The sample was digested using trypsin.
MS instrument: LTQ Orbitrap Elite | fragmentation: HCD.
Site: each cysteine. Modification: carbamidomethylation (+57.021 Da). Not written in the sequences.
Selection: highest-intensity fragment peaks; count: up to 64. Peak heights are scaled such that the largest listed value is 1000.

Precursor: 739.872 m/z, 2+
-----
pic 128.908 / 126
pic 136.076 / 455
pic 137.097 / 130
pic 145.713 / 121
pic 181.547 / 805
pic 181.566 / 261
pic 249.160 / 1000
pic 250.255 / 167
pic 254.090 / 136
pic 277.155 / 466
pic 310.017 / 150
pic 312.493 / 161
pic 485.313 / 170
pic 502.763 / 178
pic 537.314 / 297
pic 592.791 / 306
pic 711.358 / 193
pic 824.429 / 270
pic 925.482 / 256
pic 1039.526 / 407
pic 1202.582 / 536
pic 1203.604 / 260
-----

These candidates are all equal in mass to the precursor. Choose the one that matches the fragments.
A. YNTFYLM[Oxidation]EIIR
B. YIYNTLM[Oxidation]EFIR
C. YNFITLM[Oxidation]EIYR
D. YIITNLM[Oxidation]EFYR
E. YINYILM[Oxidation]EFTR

The answer is YIYNTLM[Oxidation]EFIR, option B. Looking at matched b and y ions, we get 0 for A, 6 for B, 0 for C, 2 for D and 3 for E.

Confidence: confident
Annotated peaks: {"136.076": "Y immonium", "249.160": "a2", "277.155": "b2", "592.791": "y9-H2O²⁺", "711.358": "y5", "824.429": "y6", "925.482": "y7", "1039.526": "y8", "1202.582": "y9"}